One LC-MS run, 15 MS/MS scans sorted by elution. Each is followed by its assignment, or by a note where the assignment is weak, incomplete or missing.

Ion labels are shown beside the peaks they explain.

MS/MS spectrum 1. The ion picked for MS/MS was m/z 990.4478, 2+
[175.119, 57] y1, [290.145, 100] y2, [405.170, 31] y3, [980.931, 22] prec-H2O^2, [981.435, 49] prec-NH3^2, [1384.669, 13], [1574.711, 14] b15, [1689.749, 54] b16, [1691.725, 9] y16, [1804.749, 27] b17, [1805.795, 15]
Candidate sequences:
1. MRELALQSANGSNSDDDR isolated at M+1 | low

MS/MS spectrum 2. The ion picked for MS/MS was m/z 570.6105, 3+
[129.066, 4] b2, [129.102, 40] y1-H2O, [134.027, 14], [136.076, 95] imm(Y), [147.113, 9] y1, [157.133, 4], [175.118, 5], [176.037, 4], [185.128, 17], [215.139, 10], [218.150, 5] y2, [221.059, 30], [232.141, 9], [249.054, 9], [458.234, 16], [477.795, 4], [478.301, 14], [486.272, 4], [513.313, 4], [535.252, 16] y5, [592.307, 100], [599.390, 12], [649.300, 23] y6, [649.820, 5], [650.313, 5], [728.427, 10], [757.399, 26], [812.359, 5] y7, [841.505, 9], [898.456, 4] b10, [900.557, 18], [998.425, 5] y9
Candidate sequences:
1. AGN[Deamidated]GKIVAGEYNGEMAK | fairly high
Explained intensity: 38% | Cleavages seen: 7 of 16 | Organism: Pseudomonas putida

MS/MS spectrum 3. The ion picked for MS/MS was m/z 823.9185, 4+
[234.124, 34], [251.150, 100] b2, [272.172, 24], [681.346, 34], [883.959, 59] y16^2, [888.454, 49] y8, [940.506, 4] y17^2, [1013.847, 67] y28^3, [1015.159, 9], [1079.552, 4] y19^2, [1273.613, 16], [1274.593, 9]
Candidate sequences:
1. IHPGDAADKNLYDLPPEEAKNIPQVC[Carbamidomethyl]GSLK isolated at M+3 | low
2. IHPGDAADKN[Deamidated]LYDLPPEEAKNIPQVC[Carbamidomethyl]GSLK isolated at M+2 | very low

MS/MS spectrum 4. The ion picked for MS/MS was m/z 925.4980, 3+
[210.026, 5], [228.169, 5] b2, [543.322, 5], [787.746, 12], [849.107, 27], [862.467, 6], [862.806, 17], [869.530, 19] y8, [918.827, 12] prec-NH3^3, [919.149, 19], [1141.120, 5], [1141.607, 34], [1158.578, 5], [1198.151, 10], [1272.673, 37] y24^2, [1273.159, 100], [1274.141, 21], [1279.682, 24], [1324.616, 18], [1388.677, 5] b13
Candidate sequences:
1. VKPSEEVAAWGSFKADSIPVEIAGKR isolated at M+3 | low

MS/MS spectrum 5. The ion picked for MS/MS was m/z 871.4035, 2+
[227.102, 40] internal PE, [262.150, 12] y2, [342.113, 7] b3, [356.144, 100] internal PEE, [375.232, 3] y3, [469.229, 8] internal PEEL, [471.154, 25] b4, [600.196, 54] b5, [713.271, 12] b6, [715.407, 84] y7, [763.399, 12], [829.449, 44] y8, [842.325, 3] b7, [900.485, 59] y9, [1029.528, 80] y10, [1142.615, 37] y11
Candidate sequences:
1. C[Pyro-carbamidomethyl]TPEELEANPATALSR | medium

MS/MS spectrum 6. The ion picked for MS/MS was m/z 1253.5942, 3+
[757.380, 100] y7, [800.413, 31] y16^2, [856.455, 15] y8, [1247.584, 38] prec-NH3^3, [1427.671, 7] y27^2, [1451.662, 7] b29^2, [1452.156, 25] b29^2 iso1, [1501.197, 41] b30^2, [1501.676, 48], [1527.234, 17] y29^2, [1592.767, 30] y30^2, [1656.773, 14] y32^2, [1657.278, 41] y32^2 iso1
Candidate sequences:
1. GMGSLGAMAQAQGSSDRYFQDSSAGAEKLVPEGIEGR isolated at M+1 | low

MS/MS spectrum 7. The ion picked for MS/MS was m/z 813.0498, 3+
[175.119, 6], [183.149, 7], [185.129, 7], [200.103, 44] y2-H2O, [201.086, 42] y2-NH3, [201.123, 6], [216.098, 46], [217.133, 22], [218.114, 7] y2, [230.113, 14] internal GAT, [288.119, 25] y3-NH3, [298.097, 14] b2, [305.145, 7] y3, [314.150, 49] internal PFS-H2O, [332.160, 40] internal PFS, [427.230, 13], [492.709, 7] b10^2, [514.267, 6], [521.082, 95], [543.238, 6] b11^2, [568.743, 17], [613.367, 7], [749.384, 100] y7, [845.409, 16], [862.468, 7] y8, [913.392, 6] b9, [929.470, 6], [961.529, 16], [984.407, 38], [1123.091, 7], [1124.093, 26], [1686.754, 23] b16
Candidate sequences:
1. C[Carbamidomethyl]HSLGTEAGATC[Carbamidomethyl]VTQLPFSLSQA isolated at M+2 | fairly high
Explained intensity: 54% | Cleavages seen: 8 of 22 | Organism: Pseudomonas putida

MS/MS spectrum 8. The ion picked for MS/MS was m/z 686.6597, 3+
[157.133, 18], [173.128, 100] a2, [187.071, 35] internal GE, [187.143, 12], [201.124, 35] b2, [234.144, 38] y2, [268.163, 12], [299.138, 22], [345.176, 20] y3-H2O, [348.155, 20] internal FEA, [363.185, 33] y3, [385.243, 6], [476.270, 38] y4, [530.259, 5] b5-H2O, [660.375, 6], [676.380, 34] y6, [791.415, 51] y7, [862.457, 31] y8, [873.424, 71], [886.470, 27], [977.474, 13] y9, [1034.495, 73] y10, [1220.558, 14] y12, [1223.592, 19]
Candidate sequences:
1. TVFEAM[Oxidation]AAGEGDADSIIESK isolated at M+1 | fairly high
Explained intensity: 74% | Cleavages seen: 10 of 19 | Organism: Pseudomonas putida

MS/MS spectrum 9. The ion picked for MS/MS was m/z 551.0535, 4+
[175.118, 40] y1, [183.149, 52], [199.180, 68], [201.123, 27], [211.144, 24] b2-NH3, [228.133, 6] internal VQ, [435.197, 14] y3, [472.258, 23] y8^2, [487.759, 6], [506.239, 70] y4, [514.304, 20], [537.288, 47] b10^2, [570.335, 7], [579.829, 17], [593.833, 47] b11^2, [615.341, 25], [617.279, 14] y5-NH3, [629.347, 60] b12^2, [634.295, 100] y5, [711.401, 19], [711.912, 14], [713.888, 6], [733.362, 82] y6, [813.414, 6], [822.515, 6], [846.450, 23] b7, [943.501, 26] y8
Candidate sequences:
1. KVRDEAFAVGLAPIVQAMER isolated at M+1 | fairly high
Explained intensity: 68% | Cleavages seen: 9 of 19 | Organism: Pseudomonas putida

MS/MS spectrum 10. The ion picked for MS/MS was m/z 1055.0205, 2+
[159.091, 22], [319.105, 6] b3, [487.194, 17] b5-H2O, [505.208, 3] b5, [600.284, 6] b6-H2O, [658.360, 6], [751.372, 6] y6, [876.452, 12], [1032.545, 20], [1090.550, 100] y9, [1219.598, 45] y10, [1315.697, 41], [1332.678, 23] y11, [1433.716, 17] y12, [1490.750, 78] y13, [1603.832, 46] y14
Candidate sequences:
1. TGC[Carbamidomethyl]SVLGTLEPELTFEAQR isolated at M+1 | fairly high
Explained intensity: 77% | Cleavages seen: 8 of 18 | Organism: Pseudomonas putida

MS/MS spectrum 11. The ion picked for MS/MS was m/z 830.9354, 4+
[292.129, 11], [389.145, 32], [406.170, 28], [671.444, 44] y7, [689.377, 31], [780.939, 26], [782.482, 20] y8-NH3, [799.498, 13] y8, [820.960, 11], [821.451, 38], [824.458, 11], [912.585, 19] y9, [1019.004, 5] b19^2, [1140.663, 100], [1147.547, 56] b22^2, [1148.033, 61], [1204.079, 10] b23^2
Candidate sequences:
1. LVVDAETDKVLGC[Carbamidomethyl]HMVGPDAGEIIQGLGIALK isolated at M+2 | low

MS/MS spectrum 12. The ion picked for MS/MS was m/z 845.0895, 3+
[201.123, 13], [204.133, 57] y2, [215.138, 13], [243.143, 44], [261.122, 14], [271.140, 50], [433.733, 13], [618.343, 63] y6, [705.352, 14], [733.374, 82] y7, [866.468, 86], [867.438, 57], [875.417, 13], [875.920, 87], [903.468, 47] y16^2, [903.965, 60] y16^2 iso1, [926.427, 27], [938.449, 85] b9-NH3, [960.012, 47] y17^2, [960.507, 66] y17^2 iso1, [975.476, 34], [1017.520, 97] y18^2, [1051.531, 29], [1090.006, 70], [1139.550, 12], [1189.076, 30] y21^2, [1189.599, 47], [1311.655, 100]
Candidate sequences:
1. GVDDLDLNLEDFVQKVN[Deamidated]SDLVGK | fairly high
Explained intensity: 47% | Cleavages seen: 7 of 22 | Organism: Pseudomonas putida

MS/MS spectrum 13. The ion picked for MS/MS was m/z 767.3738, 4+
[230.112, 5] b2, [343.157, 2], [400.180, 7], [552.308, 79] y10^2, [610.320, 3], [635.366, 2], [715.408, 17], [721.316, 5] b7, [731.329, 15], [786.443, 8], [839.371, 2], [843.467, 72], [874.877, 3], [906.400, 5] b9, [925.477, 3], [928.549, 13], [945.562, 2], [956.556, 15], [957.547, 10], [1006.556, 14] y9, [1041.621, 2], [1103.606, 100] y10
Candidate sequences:
1. QTTDAGFGQSTC[Carbamidomethyl]VGIGGDPIPGSNFIDILK isolated at M+1 | low
2. QTTDAGFGQ[Deamidated]STC[Carbamidomethyl]VGIGGDPIPGSNFIDILK | very low

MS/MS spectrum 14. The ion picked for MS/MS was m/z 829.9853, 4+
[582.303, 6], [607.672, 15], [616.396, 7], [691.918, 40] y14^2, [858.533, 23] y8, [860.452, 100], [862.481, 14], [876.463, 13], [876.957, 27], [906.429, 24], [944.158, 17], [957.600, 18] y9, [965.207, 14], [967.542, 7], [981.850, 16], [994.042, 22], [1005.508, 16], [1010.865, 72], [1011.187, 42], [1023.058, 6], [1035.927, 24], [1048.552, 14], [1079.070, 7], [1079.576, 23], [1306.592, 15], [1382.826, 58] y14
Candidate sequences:
1. LPLVTVSTDRIDFKHPIPAGSIVELVGTVIK isolated at M+2 | low

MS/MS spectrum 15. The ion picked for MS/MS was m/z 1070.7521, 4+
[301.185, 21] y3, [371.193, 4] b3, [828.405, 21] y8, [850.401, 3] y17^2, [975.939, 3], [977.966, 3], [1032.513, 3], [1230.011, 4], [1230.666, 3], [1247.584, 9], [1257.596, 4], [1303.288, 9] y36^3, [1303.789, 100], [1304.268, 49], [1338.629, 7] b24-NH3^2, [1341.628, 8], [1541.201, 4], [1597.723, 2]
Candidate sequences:
1. EQLPAFEDEMNAAKVDWQLLSYGGAVHSFTDPNANMPGK isolated at M+2 | low
2. EQLPAFEDEMN[Deamidated]AAKVDWQLLSYGGAVHSFTDPNANMPGK isolated at M+1 | very low

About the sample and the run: Taxonomy: Pseudomonas putida KT2440. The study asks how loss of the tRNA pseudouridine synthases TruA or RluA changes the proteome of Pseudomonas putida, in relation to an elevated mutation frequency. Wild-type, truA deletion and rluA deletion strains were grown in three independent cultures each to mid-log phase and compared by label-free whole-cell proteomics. Recorded for this sample: strain: PaW85 (KT2440 isogenic); material: whole cells; genotype: truA deletion; medium: M9 glucose + casamino acids; time: mid-log phase. The digesting enzyme was trypsin. Measurements were performed with LTQ Orbitrap XL as the instrument.